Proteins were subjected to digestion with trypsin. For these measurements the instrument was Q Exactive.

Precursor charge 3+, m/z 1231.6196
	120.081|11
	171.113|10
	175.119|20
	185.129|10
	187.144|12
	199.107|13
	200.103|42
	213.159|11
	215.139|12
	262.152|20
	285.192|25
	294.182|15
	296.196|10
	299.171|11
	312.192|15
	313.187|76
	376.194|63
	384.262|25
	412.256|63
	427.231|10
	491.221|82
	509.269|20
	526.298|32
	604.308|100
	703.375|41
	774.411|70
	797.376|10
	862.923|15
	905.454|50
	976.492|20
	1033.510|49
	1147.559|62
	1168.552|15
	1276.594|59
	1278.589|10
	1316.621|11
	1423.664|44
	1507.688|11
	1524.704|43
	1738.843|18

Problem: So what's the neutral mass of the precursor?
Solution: With 1.00728 as the proton mass, (m/z − 1.00728) × 3 = 3691.837 Da.

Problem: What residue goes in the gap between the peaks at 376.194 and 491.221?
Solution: The interval measures 115.027 and matches aspartate (D), residue mass 115.027.

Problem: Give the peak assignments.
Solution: imm F (120.081), internal LG (171.113), y1 (175.119), internal AL (185.129), internal IT-CO (187.144), b3 (200.103), internal LV (213.159), internal IT (215.139), y2 (262.152), a4 (285.192), b4 (313.187), y3 (376.194), a5 (384.262), b5 (412.256), y4 (491.221), b6-NH3 (509.269), b6 (526.298), y5 (604.308), y6 (703.375), y7 (774.411), y8 (905.454), y9 (976.492), y10 (1033.510), y11 (1147.559), y12 (1276.594), y13 (1423.664), y14-NH3 (1507.688), y14 (1524.704), y16 (1738.843)

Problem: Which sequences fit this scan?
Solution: GAALVNPSFAELGDIDTAVITLTFENGAMAVIDNSR, 0.99

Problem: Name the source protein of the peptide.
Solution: Uncharacterized oxidoreductase YrbE (yrbE, O05389), residues 198 to 233.

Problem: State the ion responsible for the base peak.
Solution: What appears at m/z 604.308 is y5, namely the last 5 residues (IDNSR), charge 1+.